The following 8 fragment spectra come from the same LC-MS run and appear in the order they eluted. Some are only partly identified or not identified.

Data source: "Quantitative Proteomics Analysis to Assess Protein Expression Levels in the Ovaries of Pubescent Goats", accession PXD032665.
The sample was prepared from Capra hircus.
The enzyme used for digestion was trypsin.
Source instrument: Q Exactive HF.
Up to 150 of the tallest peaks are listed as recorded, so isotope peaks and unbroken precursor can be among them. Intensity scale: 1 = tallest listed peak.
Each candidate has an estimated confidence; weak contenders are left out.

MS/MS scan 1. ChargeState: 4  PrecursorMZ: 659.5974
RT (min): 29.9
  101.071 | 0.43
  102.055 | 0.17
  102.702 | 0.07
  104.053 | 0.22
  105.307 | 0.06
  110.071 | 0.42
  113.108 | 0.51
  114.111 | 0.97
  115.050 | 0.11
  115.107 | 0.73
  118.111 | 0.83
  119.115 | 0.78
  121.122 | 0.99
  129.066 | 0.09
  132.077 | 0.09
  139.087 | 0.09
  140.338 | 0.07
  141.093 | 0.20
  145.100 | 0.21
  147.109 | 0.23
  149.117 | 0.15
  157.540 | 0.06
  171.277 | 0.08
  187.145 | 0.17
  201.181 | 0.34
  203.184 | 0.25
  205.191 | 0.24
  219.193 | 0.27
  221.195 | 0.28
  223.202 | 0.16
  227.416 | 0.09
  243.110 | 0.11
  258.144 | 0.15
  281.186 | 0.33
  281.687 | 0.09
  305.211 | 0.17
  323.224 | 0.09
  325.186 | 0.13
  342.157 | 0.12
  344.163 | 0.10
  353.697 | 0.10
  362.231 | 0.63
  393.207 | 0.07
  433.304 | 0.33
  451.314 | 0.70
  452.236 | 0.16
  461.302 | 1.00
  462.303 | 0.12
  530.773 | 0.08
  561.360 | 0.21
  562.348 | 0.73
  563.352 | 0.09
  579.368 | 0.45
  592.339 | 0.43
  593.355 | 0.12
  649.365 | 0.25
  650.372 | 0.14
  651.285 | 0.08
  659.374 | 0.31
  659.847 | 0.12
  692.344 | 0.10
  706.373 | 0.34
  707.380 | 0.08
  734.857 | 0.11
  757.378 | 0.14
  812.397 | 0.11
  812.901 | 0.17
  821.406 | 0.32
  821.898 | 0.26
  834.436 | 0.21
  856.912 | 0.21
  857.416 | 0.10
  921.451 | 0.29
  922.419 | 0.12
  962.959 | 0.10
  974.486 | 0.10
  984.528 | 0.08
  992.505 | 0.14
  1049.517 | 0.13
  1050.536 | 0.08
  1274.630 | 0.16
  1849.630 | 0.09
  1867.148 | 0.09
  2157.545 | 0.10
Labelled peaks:
b2: 461.302
reporter ion: 121.122
reporter ion: 114.111
reporter ion: 118.111
reporter ion: 119.115
reporter ion: 115.107
y2-NH3: 562.348
y1: 451.314
b1: 362.231
reporter ion: 113.108
y2: 579.368
b3: 592.339
Imm-Q: 101.071
Imm-H: 110.071
b5: 706.373
a2: 433.304
b14(2+): 821.406
b16(2+): 921.451
b4: 649.365
Imm-M: 104.053
y2-H2O: 561.360
b15(2+): 856.912
b6: 834.436
Imm-E: 102.055
whole tag: 305.211
b14-NH3(2+): 812.901
b11: 1274.630
b8: 992.505
b4 isotope: 650.372
b9: 1049.517
b2 isotope: 462.303
internal GG: 115.050
b14-H2O(2+): 812.397
b8-H2O: 974.486
b15(2+) isotope: 857.416
b17-H2O(2+): 962.959
y2-NH3 isotope: 563.352
internal AG: 129.066
b5 isotope: 707.380
Ranked matches:
#1 [+304.2054]-GVMGGQSAGPQHTEAETIQK[+304.2054] at M+1 | 0.99
Monoisotopic mass: 2633.3693 Da; Bond coverage: 14 of 19; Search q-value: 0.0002; Organism: Capra hircus; Neutral mass: 2634.360 Da (M+1 peak)

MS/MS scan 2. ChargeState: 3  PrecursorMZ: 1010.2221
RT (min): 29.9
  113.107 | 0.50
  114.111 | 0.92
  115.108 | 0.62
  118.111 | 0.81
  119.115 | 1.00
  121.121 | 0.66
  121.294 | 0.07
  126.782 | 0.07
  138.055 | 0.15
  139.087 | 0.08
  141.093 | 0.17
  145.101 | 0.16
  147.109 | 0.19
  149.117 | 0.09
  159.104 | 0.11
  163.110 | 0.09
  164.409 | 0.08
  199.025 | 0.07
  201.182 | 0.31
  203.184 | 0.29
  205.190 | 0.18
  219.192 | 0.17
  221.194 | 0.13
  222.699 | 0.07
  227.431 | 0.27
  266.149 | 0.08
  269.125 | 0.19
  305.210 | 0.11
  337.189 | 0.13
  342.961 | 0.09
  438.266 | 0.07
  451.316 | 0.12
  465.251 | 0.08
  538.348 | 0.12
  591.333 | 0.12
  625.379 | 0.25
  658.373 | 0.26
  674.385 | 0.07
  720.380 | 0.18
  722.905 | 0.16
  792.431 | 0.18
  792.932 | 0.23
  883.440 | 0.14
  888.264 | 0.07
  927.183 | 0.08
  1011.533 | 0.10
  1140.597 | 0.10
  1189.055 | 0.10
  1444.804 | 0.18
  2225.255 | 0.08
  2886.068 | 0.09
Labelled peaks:
reporter ion: 119.115
reporter ion: 114.111
reporter ion: 118.111
reporter ion: 121.121
reporter ion: 115.108
reporter ion: 113.107
b6(2+): 658.373
y3: 625.379
b9(2+) isotope: 792.932
internal PGN: 269.125
b4: 720.380
y12: 1444.804
b9(2+): 792.431
y12(2+): 722.905
b5: 883.440
y2: 538.348
y1: 451.316
b3: 591.333
whole tag: 305.210
internal PPA: 266.149
Ranked matches:
#1 [+304.2054]-TGQEYK[+304.2054]PGNPPAAAGQNISSK[+304.2054] at M+1 | 0.85
#2 [+304.2054]-TGQEYK[+304.2054]PGN[+0.9840]PPAAAGQNISSK[+304.2054] | 0.05
Monoisotopic mass: 3026.6553 Da; Bond coverage: 8 of 20; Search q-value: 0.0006; Organism: Capra hircus; Neutral mass: 3027.644 Da (M+1 peak)

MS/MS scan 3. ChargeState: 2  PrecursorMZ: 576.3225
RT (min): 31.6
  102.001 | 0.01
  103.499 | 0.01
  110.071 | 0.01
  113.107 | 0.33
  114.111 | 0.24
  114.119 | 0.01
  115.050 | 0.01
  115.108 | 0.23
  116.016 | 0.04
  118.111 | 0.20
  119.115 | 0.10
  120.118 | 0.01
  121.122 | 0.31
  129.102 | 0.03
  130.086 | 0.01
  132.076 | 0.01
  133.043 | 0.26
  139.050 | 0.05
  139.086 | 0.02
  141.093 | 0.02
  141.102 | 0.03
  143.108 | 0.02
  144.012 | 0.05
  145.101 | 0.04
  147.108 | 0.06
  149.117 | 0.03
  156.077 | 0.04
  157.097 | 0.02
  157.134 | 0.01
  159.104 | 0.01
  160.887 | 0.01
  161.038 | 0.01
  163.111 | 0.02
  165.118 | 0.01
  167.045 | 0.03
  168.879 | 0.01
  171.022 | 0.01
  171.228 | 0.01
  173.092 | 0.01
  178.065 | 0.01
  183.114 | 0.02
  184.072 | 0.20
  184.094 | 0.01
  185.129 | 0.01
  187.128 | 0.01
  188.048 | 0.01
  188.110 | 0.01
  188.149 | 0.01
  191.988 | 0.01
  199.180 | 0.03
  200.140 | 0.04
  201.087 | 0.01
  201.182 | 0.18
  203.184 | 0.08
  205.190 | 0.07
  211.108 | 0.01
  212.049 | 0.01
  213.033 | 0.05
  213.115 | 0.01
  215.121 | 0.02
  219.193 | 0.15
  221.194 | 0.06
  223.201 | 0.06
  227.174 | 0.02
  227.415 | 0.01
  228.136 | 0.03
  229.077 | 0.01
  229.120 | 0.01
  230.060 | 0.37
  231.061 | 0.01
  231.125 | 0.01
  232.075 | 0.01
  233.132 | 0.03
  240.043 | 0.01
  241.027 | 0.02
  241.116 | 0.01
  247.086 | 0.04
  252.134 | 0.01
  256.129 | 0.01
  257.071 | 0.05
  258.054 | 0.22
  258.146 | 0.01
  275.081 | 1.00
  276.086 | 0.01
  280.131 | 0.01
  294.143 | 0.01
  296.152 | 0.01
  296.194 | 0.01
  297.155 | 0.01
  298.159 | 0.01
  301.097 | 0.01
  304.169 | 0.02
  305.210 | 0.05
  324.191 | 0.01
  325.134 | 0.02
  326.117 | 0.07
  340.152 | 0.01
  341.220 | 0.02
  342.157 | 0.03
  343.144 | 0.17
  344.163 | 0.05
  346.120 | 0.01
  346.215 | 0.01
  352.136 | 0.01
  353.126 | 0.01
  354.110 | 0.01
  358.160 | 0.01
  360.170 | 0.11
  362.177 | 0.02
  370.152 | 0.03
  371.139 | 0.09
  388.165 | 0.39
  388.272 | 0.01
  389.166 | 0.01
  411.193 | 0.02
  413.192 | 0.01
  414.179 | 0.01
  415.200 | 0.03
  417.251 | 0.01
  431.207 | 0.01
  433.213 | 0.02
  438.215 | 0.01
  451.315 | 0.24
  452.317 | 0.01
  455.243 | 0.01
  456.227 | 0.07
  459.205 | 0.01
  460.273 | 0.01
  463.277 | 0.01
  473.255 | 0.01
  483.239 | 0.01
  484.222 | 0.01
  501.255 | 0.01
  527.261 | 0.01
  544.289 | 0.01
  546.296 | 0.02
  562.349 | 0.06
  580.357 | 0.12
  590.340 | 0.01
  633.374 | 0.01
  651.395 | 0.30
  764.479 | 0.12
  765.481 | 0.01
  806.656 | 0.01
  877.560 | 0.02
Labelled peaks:
b2: 275.081
b3: 388.165
reporter ion: 113.107
reporter ion: 121.122
y3: 651.395
a1: 133.043
reporter ion: 114.111
y1: 451.315
reporter ion: 115.108
b2-NH3: 258.054
reporter ion: 118.111
y2: 580.357
y4: 764.479
a3: 360.170
reporter ion: 119.115
b3-NH3: 371.139
y2-H2O: 562.349
b2-H2O: 257.071
whole tag: 305.210
a2: 247.086
internal LL-CO: 199.180
b3-H2O: 370.152
y5: 877.560
internal LL: 227.174
internal NLL: 341.220
internal LA-CO: 157.134
b4-NH3: 484.222
internal LA: 185.129
b3 isotope: 389.166
b2 isotope: 276.086
reporter ion: 120.118
y4 isotope: 765.481
b4-H2O: 483.239
internal AE: 201.087
internal AE-CO: 173.092
y1 isotope: 452.317
reporter ion: 114.119
Ranked matches:
#1 C[+57.0215]NLLAEK[+304.2054] | 0.98
Monoisotopic mass: 1150.6323 Da; Bond coverage: 5 of 6; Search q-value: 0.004; Neutral mass: 1150.630 Da

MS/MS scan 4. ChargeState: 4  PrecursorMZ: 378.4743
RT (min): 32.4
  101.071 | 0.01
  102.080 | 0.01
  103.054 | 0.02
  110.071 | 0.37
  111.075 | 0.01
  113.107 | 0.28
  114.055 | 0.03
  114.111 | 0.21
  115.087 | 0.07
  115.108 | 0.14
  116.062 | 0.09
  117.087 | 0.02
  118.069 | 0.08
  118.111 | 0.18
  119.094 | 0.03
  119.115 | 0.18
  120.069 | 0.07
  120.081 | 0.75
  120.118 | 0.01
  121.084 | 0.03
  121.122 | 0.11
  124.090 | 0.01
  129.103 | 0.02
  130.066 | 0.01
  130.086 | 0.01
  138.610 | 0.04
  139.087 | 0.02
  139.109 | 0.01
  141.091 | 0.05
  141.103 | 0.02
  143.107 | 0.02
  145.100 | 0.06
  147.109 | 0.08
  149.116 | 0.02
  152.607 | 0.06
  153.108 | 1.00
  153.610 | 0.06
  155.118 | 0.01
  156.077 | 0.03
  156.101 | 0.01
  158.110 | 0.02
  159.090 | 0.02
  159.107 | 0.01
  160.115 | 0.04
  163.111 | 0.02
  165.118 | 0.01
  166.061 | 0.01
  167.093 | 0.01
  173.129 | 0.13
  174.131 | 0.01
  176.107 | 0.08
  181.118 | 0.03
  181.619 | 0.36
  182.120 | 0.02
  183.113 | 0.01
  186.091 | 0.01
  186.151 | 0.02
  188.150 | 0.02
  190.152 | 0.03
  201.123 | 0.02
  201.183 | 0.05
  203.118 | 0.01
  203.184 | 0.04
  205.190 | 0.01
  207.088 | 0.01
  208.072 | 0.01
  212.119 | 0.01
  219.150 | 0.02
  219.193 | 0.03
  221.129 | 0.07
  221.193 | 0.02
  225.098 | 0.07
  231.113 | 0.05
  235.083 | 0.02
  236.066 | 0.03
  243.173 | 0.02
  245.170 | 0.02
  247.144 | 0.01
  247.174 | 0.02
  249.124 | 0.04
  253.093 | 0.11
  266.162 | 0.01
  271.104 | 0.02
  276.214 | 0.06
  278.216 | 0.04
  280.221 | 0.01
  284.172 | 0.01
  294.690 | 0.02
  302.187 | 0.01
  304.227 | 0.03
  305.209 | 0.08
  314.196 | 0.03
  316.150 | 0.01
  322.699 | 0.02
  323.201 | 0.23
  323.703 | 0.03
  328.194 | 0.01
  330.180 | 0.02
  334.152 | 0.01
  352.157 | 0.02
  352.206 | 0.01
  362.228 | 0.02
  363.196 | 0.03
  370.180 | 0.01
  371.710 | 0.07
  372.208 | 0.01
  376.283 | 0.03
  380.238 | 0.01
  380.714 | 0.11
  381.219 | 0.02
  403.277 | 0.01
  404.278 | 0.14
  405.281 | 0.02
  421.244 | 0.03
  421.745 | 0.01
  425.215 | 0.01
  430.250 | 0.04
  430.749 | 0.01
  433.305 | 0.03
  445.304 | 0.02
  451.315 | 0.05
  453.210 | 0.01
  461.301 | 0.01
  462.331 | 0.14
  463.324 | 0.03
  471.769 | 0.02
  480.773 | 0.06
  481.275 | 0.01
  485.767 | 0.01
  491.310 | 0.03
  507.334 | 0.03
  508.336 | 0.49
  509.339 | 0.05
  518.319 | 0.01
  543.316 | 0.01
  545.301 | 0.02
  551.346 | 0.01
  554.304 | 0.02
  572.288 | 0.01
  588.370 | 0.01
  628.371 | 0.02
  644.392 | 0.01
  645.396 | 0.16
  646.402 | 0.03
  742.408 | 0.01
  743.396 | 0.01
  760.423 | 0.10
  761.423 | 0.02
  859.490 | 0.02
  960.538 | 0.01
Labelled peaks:
Imm-H: 110.071
reporter ion: 113.107
y2(2+): 323.201
reporter ion: 114.111
reporter ion: 118.111
reporter ion: 119.115
y2: 645.396
b1: 404.278
reporter ion: 115.108
y3(2+): 380.714
reporter ion: 121.122
y3: 760.423
whole tag: 305.209
y3-H2O(2+): 371.710
y5(2+): 480.773
y1: 451.315
y4(2+): 430.250
y2(2+) isotope: 323.703
a1: 376.283
y4-H2O(2+): 421.244
y2 isotope: 646.402
y1-H2O: 433.305
y5-H2O(2+): 471.769
y2-NH3: 628.371
y3(2+) isotope: 381.219
y4: 859.490
y6(2+): 554.304
b1 isotope: 405.281
y3 isotope: 761.423
y6-H2O(2+): 545.301
y3-H2O(2+) isotope: 372.208
internal TVD: 316.150
y5(2+) isotope: 481.275
y3-NH3: 743.396
Imm-H isotope: 111.075
y3-H2O: 742.408
reporter ion: 120.118
b2: 551.346
y4(2+) isotope: 430.749
y4-H2O(2+) isotope: 421.745
y5: 960.538
Ranked matches:
#1 [+304.2054]-VFTVDH[+57.0215]K[+304.2054] | 0.75
Neutral mass: 1509.868 Da

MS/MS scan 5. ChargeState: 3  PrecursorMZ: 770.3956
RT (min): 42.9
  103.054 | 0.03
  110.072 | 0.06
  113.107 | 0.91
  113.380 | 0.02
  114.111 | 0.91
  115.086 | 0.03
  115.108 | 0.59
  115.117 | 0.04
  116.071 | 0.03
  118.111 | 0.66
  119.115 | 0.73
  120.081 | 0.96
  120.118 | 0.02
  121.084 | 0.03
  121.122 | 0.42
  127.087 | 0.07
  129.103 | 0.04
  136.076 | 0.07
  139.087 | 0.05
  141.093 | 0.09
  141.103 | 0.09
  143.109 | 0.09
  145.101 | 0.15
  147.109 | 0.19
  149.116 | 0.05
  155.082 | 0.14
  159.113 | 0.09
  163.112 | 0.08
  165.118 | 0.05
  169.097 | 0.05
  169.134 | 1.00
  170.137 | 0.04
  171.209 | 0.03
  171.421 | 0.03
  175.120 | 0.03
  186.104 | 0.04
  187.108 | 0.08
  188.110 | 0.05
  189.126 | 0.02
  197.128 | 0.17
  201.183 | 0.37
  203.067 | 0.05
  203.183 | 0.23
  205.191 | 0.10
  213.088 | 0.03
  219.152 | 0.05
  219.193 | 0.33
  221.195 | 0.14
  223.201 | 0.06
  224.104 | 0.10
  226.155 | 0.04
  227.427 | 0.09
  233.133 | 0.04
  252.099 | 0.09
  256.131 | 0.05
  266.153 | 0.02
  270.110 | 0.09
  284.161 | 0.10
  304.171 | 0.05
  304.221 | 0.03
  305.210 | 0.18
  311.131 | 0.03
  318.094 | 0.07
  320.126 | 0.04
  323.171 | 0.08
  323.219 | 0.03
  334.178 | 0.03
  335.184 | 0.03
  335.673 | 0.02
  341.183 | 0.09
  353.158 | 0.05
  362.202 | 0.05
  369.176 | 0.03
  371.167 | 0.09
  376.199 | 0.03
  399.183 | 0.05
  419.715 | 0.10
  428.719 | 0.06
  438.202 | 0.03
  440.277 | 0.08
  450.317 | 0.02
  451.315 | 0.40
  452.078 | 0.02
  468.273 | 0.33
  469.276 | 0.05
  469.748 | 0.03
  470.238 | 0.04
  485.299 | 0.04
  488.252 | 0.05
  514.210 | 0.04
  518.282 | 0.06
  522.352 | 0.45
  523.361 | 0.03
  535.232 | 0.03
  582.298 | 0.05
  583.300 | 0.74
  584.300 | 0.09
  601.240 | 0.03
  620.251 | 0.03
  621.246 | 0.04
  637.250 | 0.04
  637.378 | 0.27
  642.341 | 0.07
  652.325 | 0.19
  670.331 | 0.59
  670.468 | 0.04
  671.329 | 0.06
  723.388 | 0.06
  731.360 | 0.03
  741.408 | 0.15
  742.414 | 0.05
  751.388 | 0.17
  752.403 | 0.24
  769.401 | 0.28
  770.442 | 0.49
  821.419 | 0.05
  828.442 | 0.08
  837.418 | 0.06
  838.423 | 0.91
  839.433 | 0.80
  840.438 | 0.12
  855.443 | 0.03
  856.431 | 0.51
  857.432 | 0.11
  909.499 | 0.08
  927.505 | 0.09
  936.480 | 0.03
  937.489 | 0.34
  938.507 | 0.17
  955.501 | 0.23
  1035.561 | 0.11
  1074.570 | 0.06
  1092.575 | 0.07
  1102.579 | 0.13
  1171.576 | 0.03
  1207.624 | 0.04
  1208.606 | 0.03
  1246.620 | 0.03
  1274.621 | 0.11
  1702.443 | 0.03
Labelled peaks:
internal PV-CO: 169.134
reporter ion: 114.111
reporter ion: 113.107
b5-H2O: 838.423
b5-H2O isotope: 839.433
b2: 583.300
reporter ion: 119.115
reporter ion: 118.111
reporter ion: 115.108
b3: 670.331
b5: 856.431
y2: 522.352
reporter ion: 121.122
y1: 451.315
b6-H2O: 937.489
b1: 468.273
y3: 637.378
y4: 752.403
b6: 955.501
b3-H2O: 652.325
whole tag: 305.210
y6: 938.507
b4-H2O: 751.388
internal PV: 197.128
internal GP: 155.082
b7: 1102.579
b5-H2O 2nd isotope: 840.438
b9: 1274.621
b5 isotope: 857.432
y7: 1035.561
internal PVS: 284.161
b2 isotope: 584.300
internal GPVS: 341.183
a6: 927.505
internal SV-CO: 159.113
a5: 828.442
internal SV: 187.108
a1: 440.277
Imm-Y: 136.076
internal SDD: 318.094
a3: 642.341
internal GP-CO: 127.087
y8: 1092.575
y7(2+): 518.282
b3 isotope: 671.329
y8-H2O: 1074.570
internal SV-H2O: 169.097
b1 isotope: 469.276
y5-H2O: 821.419
internal DS: 203.067
internal PVSD: 399.183
internal PVSDD: 514.210
internal PV-CO isotope: 170.137
reporter ion: 115.117
a9: 1246.620
internal N[+0.9840]GPV: 369.176
reporter ion: 120.118
Ranked matches:
#1 [+304.2054]-YDSVSVFN[+0.9840]GPVSDDAK[+304.2054] | 0.90
Monoisotopic mass: 2308.1684 Da; Bond coverage: 13 of 15; Organism: Capra hircus; Neutral mass: 2308.165 Da

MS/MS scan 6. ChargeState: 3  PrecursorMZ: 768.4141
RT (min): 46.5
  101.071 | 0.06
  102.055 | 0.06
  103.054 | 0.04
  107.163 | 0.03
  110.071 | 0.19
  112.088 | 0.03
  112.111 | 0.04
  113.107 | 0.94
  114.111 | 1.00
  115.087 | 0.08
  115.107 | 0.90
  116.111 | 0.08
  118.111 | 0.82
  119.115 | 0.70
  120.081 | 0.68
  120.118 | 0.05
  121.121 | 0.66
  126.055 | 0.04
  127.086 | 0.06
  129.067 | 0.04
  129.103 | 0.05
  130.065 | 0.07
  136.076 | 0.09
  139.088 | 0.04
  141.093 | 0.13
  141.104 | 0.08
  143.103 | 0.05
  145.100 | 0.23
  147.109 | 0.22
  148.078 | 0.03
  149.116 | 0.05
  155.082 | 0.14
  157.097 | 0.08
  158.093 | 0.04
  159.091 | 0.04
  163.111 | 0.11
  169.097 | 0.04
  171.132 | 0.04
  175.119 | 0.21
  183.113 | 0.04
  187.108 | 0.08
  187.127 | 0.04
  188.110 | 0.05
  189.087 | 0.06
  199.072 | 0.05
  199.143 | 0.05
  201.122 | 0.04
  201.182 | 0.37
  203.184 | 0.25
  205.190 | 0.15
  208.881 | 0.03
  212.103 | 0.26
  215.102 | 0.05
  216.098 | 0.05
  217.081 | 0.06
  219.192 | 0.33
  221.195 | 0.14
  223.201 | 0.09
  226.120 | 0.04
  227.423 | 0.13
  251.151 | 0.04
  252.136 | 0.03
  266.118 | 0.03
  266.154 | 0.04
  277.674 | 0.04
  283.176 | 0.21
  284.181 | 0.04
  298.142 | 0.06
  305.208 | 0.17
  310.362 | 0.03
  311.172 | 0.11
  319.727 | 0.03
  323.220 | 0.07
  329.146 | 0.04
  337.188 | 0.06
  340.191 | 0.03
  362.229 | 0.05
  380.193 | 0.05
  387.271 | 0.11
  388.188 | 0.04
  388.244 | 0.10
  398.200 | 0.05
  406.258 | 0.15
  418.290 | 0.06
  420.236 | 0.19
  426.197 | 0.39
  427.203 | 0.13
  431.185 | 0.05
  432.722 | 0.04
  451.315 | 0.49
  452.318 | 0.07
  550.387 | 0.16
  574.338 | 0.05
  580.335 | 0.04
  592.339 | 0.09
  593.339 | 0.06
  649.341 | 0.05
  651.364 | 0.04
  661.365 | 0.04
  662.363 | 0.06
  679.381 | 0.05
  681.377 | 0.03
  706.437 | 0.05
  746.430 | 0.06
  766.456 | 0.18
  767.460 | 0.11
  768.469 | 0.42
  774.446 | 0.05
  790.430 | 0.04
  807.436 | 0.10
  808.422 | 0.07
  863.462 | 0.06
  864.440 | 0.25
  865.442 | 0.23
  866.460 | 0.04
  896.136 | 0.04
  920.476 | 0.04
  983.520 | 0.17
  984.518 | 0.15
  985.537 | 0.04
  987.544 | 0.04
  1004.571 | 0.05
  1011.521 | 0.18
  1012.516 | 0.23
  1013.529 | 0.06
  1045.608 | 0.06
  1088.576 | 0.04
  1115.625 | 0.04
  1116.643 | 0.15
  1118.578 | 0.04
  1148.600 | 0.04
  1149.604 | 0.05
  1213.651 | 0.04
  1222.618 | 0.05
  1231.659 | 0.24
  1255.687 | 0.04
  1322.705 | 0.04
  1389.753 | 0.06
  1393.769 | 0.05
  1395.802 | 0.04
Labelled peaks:
reporter ion: 114.111
reporter ion: 113.107
reporter ion: 115.107
reporter ion: 118.111
reporter ion: 119.115
reporter ion: 121.121
y1: 451.315
y4 2nd isotope: 768.469
b5: 864.440
b6 isotope: 1012.516
b5 isotope: 865.442
y4: 766.456
b6: 1011.521
a6: 983.520
y2: 550.387
a6 isotope: 984.518
b1: 406.258
y4 isotope: 767.460
b4: 807.436
b2: 592.339
reporter ion: 116.111
y1 isotope: 452.318
b2 isotope: 593.339
Imm-Q: 101.071
Imm-E: 102.055
b3-H2O isotope: 662.363
reporter ion: 120.118
b3: 679.381
b9: 1222.618
b2-H2O: 574.338
Imm-W: 159.091
b3-H2O: 661.365
a3: 651.364
Ranked matches:
#1 [+304.2054]-TWSQGFPGGVDVSEVK[+304.2054] at M+2 | 0.99
Monoisotopic mass: 2300.2262 Da; Bond coverage: 10 of 15; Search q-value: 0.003; Neutral mass: 2302.220 Da (M+2 peak)

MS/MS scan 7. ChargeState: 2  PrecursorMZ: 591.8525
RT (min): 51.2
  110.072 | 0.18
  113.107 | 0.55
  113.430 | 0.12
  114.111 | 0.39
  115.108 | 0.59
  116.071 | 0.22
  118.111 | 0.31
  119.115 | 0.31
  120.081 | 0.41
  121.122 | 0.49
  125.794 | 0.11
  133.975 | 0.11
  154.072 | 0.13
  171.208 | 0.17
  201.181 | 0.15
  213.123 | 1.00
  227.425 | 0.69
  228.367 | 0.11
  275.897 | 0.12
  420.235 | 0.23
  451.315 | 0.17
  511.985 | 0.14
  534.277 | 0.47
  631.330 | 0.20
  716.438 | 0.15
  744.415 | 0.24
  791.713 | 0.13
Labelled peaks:
y2: 213.123
reporter ion: 115.108
reporter ion: 113.107
reporter ion: 121.122
b2: 534.277
reporter ion: 114.111
reporter ion: 119.115
reporter ion: 118.111
b4: 744.415
b1: 420.235
b3: 631.330
Ranked matches:
#1 [+304.2054]-N[+0.9840]NPLILPP | 0.95
Monoisotopic mass: 1181.6963 Da; Bond coverage: 5 of 7; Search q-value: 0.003; Neutral mass: 1181.690 Da

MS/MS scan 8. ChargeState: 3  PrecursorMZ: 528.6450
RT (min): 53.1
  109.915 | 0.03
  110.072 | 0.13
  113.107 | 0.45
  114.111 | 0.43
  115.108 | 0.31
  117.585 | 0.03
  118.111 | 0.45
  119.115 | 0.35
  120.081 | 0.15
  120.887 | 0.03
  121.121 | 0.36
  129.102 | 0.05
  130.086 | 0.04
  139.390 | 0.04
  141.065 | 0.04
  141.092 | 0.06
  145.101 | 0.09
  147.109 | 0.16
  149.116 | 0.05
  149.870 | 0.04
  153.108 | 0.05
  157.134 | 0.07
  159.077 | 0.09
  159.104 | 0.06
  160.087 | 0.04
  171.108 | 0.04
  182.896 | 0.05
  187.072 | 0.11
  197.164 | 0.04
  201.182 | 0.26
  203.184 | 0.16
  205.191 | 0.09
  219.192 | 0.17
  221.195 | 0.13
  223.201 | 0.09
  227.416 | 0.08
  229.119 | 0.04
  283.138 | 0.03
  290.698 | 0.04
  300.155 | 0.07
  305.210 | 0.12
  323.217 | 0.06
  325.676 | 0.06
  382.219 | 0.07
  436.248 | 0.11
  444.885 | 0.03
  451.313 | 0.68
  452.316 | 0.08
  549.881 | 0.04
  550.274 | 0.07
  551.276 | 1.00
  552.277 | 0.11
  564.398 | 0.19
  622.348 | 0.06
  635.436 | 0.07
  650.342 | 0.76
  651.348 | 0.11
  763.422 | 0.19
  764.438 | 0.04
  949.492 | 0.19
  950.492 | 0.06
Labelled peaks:
b2: 551.276
b3: 650.342
y1: 451.313
reporter ion: 113.107
reporter ion: 118.111
reporter ion: 114.111
reporter ion: 121.121
reporter ion: 119.115
reporter ion: 115.108
b4: 763.422
b6: 949.492
y2: 564.398
whole tag: 305.210
b2 isotope: 552.277
b3 isotope: 651.348
b1: 436.248
internal AD: 187.072
internal AD-CO: 159.077
y1 isotope: 452.316
y3: 635.436
internal LAD: 300.155
a3: 622.348
b6 isotope: 950.492
Ranked matches:
#1 [+304.2054]-MN[+0.9840]VLADALK[+304.2054] | 0.99
Monoisotopic mass: 1582.9214 Da; Bond coverage: 7 of 8; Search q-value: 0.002; Neutral mass: 1582.913 Da